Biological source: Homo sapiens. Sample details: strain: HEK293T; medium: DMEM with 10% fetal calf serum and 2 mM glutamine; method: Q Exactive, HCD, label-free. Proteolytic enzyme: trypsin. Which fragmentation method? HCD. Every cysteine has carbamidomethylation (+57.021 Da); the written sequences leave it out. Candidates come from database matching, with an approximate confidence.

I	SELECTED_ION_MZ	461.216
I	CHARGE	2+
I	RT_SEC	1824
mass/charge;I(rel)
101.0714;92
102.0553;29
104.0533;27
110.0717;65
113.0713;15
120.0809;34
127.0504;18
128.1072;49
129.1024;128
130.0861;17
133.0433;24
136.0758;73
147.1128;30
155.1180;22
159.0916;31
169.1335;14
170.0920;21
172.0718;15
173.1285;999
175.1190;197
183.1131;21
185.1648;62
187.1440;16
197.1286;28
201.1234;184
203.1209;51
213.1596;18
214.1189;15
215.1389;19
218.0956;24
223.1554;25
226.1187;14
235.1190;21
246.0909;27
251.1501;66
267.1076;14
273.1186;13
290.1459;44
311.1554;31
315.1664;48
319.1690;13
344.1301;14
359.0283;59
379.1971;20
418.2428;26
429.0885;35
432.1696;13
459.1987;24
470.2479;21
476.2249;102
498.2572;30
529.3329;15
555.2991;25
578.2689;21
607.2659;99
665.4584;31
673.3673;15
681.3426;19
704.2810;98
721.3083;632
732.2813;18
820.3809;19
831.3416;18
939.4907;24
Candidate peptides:
- TVNMWDR (99%)
PTMs: none
Elemental formula: C39H60N12O12S
Calculated mass: 920.4174 Da
Cleavages seen: 6 of 6
From protein: Trinucleotide repeat-containing gene 6C protein (TNRC6C, Q9HCJ0)
Protein positions: 951-957
Protein's organism: Homo sapiens
Residues whose order the peaks leave open: none
What each peak is: 175.1190 y_1+, 290.1459 y_2+, 476.2249 y_3+, 607.2659 y_4+, 721.3083 y_5+, 820.3809 y_6+, 201.1234 b_2+, 315.1664 b_3+, 273.1186 y_2-NH3+, 459.1987 y_3-NH3+, 704.2810 y_5-NH3+, 183.1131 b_2-H2O+, 173.1285 a_2+, 214.1189 int VN, 218.0956 int NM-CO, 246.0909 int NM, 432.1696 int NMW, 104.0533 M immonium, 159.0916 W immonium